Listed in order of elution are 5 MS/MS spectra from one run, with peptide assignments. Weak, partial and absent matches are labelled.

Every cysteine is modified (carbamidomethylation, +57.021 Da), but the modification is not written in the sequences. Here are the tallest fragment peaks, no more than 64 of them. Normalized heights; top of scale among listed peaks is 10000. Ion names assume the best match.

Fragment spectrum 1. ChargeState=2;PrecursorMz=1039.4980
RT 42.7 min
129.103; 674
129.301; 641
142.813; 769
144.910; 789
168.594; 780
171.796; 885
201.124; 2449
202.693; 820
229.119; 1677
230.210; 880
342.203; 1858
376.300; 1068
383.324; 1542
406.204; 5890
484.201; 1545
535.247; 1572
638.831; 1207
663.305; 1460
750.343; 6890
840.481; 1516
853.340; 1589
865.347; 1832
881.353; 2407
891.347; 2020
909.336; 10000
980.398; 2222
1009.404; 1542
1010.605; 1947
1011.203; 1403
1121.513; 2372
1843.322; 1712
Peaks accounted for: [(406.204, "y4"), (535.247, "y5"), (663.305, "y6"), (750.343, "y7"), (229.119, "b2"), (342.203, "b3"), (201.124, "a2")]
Putative IDs:
* DILSN[+0.9840]GQQVLVCSQEGSSR [0.70]
* DILSNGQ[+0.9840]QVLVCSQEGSSR [0.10]
* DILSNGQQ[+0.9840]VLVCSQEGSSR [0.10]
Localization is not certain.

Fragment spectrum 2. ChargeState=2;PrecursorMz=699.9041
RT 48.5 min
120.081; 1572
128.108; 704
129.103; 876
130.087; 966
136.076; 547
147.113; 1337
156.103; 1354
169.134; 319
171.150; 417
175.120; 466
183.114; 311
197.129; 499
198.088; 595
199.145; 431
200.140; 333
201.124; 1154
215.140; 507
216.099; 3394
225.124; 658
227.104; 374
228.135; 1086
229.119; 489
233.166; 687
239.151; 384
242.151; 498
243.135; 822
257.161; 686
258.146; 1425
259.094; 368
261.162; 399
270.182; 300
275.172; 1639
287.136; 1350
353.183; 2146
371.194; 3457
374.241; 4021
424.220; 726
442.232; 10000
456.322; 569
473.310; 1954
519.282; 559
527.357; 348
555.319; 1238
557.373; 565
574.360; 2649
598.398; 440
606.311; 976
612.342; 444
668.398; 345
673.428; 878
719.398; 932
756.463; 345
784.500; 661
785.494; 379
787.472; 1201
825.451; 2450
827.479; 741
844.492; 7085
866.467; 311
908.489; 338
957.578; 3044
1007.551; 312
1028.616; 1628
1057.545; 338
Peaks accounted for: [(147.113, "y1"), (275.172, "y2"), (374.241, "y3"), (473.310, "y4"), (574.360, "y5"), (673.428, "y6"), (787.472, "y7"), (844.492, "y8"), (957.578, "y9"), (1028.616, "y10"), (156.103, "b1"), (243.135, "b2"), (371.194, "b3"), (442.232, "b4"), (555.319, "b5"), (612.342, "b6"), (825.451, "b8"), (129.103, "y1-H2O"), (130.087, "y1-NH3"), (257.161, "y2-H2O"), (258.146, "y2-NH3"), (225.124, "b2-H2O"), (353.183, "b3-H2O"), (424.220, "b4-H2O"), (908.489, "b9-H2O"), (1007.551, "b10-H2O"), (128.108, "a1"), (215.140, "a2"), (171.150, "int(VV-CO)"), (183.114, "int(VT-H2O)"), (198.088, "int(SQ-H2O)"), (199.145, "int(VV)"), (200.140, "int(VQ-CO)"), (201.124, "int(VT)"), (216.099, "int(SQ)"), (228.135, "int(VQ)"), (242.151, "int(ALG)"), (287.136, "int(SQA)")]
Putative IDs:
* [+42.0106]-LSQALGNVTVVQK [0.99]

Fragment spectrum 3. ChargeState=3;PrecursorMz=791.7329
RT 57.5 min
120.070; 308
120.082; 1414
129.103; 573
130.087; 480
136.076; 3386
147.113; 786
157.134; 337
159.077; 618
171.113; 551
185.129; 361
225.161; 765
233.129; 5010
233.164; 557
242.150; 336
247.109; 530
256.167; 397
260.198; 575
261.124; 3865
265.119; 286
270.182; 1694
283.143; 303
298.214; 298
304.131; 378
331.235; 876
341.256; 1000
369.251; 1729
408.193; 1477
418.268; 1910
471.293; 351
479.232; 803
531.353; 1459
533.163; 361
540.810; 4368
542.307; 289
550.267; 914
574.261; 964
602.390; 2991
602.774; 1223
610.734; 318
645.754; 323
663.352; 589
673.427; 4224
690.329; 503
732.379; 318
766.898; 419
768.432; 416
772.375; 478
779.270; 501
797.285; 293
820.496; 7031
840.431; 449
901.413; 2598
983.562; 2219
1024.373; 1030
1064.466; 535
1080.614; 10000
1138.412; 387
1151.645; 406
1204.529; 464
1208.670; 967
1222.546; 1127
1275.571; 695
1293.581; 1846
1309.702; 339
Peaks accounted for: [(147.113, "y1"), (260.198, "y2"), (331.235, "y3"), (418.268, "y4"), (531.353, "y5"), (602.390, "y6"), (673.427, "y7"), (820.496, "y8"), (983.562, "y9"), (1080.614, "y10"), (540.810, "y10²⁺"), (1151.645, "y11"), (1208.670, "y12"), (171.113, "b2"), (270.182, "b3"), (369.251, "b4"), (772.375, "b8"), (901.413, "b9"), (1222.546, "b12"), (1293.581, "b13"), (129.103, "y1-H2O"), (130.087, "y1-NH3"), (1204.529, "b12-H2O"), (1275.571, "b13-H2O"), (341.256, "a4"), (157.134, "int(AI-CO)"), (159.077, "int(TG)"), (185.129, "int(AI)"), (233.129, "int(PY-CO)"), (247.109, "int(YT-H2O)"), (256.167, "int(GVV)"), (261.124, "int(PY)"), (265.119, "int(YT)"), (408.193, "int(PYF)"), (479.232, "int(APYF)"), (550.267, "int(PYFAA)"), (663.352, "int(PYFAAI)"), (120.082, "immonium F"), (136.076, "immonium Y")]
Putative IDs:
* IGVVGGCQ[+0.9840]EYTGAPYFAAISALK [0.99]

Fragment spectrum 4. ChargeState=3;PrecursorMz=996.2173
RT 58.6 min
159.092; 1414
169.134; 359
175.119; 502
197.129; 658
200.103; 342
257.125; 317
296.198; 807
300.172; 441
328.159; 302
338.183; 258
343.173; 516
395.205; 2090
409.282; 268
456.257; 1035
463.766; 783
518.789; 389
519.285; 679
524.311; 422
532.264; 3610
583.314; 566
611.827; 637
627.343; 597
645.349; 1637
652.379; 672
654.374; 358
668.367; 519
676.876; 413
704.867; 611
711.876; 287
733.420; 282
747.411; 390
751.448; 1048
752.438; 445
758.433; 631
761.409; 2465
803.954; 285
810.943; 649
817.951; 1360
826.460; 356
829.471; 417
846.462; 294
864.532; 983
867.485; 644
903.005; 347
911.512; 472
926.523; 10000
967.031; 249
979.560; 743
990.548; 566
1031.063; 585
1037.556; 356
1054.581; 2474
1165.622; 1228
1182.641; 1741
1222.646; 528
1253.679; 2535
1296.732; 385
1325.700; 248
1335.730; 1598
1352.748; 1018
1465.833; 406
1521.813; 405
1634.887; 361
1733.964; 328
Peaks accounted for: [(175.119, "y1"), (338.183, "y2"), (395.205, "y3"), (532.264, "y4"), (645.349, "y5"), (758.433, "y6"), (829.471, "y7"), (926.523, "y8"), (463.766, "y8²⁺"), (1054.581, "y9"), (1182.641, "y10"), (1253.679, "y11"), (627.343, "y11²⁺"), (1352.748, "y12"), (676.876, "y12²⁺"), (1465.833, "y13"), (733.420, "y13²⁺"), (826.460, "y14²⁺"), (911.512, "y16²⁺"), (343.173, "b3"), (456.257, "b4"), (652.379, "b6"), (751.448, "b7"), (864.532, "b8"), (979.560, "b9"), (1165.622, "b11"), (583.314, "b11²⁺"), (1222.646, "b12"), (611.827, "b12²⁺"), (1335.730, "b13"), (668.367, "b13²⁺"), (1521.813, "b14"), (761.409, "b14²⁺"), (1634.887, "b15"), (817.951, "b15²⁺"), (1733.964, "b16"), (867.485, "b16²⁺"), (903.005, "b17²⁺"), (967.031, "b18²⁺"), (1031.063, "b19²⁺"), (1296.732, "b24²⁺"), (1037.556, "y9-NH3"), (519.285, "y9-NH3²⁺"), (990.548, "precursor-NH3³⁺"), (169.134, "int(PV-CO)"), (197.129, "int(PV)"), (200.103, "int(AQ)"), (257.125, "int(QQ)"), (296.198, "int(PVV)"), (300.172, "int(LW)"), (409.282, "int(IPVV)"), (524.311, "int(PVVID)"), (159.092, "immonium W")]
Putative IDs:
* ARDIPVVIDADGLWLVAQQPALIHGYR [0.99]

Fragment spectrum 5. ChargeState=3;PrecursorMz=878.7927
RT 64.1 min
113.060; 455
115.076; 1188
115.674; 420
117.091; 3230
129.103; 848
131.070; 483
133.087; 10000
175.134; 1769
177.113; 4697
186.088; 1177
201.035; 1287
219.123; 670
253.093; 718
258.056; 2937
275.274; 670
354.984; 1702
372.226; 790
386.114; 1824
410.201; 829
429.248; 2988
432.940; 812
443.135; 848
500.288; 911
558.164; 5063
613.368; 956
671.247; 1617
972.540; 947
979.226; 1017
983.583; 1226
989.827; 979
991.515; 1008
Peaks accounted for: [(372.226, "y3"), (429.248, "y4"), (500.288, "y5"), (613.368, "y6"), (983.583, "y9"), (129.103, "y1-H2O"), (386.114, "b4-H2O"), (443.135, "b5-H2O"), (558.164, "b6-H2O"), (671.247, "b7-H2O")]
Putative IDs:
* CGGQ[+0.9840]GDLLSGSLGVLVHWALLAGPQK [0.35]
* CGGQGDLLSGSLGVLVHWALLAGPQK selected as M+1 [0.25]
The extra dalton could be deamidation or an isotope peak.

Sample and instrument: Derived from Homo sapiens. The proteins had been digested by trypsin. Fragmentation by HCD.